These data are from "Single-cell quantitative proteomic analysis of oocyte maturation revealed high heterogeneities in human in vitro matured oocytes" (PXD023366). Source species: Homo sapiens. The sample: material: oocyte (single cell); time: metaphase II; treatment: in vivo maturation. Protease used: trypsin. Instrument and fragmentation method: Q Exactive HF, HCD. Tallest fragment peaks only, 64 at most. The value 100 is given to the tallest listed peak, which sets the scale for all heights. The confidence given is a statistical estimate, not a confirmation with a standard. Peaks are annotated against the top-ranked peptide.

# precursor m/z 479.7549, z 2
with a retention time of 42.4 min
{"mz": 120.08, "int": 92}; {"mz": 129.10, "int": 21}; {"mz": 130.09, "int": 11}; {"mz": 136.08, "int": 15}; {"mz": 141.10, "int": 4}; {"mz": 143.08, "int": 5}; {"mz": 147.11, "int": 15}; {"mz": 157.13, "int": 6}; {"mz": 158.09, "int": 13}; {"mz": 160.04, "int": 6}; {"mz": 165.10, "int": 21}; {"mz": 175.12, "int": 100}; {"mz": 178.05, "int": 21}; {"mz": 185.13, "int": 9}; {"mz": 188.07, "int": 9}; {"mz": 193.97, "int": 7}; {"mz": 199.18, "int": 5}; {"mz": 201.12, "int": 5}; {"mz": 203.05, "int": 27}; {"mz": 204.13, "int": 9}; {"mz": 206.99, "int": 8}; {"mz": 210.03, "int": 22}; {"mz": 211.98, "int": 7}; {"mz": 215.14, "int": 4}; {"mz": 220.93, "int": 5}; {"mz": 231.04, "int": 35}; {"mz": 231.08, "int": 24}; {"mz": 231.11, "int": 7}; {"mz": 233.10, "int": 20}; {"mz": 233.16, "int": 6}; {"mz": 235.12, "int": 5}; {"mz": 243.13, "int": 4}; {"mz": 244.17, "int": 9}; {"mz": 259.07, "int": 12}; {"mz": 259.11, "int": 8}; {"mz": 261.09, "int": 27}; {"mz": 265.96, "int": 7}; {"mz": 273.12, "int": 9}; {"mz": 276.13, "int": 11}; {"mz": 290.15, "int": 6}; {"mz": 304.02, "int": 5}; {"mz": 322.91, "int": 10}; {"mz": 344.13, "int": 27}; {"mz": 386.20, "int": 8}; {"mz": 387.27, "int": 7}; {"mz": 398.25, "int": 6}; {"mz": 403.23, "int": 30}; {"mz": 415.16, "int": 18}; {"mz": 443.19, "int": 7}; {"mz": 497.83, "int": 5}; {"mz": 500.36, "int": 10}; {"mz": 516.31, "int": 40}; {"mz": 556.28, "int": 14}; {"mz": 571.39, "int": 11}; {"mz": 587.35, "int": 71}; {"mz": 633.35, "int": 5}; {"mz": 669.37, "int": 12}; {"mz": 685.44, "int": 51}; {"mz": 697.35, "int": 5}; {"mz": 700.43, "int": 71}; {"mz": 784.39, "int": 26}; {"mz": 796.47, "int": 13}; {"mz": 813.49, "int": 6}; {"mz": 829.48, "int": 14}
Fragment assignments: 175.12 -> y1; 290.15 -> y2; 403.23 -> y3; 516.31 -> y4; 587.35 -> y5; 700.43 -> y6; 259.07 -> b2; 443.19 -> b4; 556.28 -> b5; 669.37 -> b6; 784.39 -> b7; 158.09 -> y1-NH3; 273.12 -> y2-NH3; 386.20 -> y3-NH3; 231.08 -> a2
Candidate sequences:
- M[+15.9949]E[-18.0106]LAILDR, probability 90%
Mods: oxidation on M1 and dehydration on E2; Elemental formula: C41H71N11O13S; Theoretical neutral mass: 957.4954 Da; Cleavages seen: 6 of 7; From protein: Cyclin-I2 (CCNI2, Q6ZMN8); Location: 235-242; Taxon: Homo sapiens; Neutral mass: 957.495 Da; Order not fixed by the main ion series: M1-E2